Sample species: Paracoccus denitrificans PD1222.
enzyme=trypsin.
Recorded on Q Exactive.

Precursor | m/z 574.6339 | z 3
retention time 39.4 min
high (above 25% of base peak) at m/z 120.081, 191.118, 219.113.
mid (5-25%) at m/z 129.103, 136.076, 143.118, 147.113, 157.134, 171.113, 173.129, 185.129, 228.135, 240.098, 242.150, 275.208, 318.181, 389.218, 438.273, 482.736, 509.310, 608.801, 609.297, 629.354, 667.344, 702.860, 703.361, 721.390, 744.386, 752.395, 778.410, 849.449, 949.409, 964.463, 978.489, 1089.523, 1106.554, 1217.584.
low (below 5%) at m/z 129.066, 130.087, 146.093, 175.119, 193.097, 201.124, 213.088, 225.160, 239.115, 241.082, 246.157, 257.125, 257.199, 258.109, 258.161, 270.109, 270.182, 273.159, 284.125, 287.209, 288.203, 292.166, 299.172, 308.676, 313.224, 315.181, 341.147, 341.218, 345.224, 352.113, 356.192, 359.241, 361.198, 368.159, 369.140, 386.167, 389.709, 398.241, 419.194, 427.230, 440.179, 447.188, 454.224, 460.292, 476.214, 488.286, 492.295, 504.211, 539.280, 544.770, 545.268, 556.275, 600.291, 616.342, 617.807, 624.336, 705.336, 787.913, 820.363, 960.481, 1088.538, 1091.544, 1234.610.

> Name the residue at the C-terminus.
K, that is, lysine.

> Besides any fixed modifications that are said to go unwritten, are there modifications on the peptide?
No modification to report.

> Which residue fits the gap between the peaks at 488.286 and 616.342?
Delta = 128.056; match: glutamine (Q) (residue mass 128.059).

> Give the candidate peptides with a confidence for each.
FAVAVQQEAGPDAYKK (almost certain)

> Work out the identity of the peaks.
120.08 is immonium F, 191.12 is a2, 219.11 is b2, 778.41 is y7, 171.11 is internal-AV, 849.45 is y8, 143.12 is internal-AV-CO, 129.10 is y1-H2O, 318.18 is b3, 609.30 is y11-NH3^2, 978.49 is y9, 721.39 is y6, 389.22 is b4, 240.10 is internal-QE-H2O, 1106.55 is y10, 1089.52 is y10-NH3, 509.31 is y4, 275.21 is y2, 228.14 is internal-VQ, 752.40 is y14^2, 703.36 is y13^2+i, 608.80 is y11-H2O^2, 702.86 is y13^2, 147.11 is y1, 667.34 is y12^2, 136.08 is immonium Y, 438.27 is y3, 1217.58 is y11-NH3, 257.13 is internal-QQ, 299.17 is internal-AVQ, 130.09 is y1-NH3, 488.29 is b5, 960.48 is y9-H2O, 258.11 is internal-QE, 1234.61 is y11, 270.18 is internal-VAV, 389.71 is y7^2, 617.81 is y11^2, 545.27 is y10-NH3^2, 292.17 is internal-YK, 270.11 is internal-GPD, 787.91 is y15^2, 341.15 is internal-AGPD, 386.17 is internal-QQE, 341.22 is internal-AVAV, 129.07 is internal-AG, 544.77 is y10-H2O^2, 427.23 is internal-AVQQ, 361.20 is y6^2, 624.34 is y5, 213.09 is internal-PD, 284.13 is internal-PDA, 356.19 is internal-VQQ, 1088.54 is y10-H2O, 398.24 is internal-VAVQ, 447.19 is internal-PDAY, 616.34 is b6, 460.29 is a5, 368.16 is internal-QQE-H2O, 257.20 is y2-H2O
Apparently also in the isolation window: ALGYDHFVAR [z=2] - 175.12 is y1, 185.13 is b2, 242.15 is b3, 246.16 is y2, 345.22 is y3, 492.30 is y4, 629.35 is y5, 964.46 is y8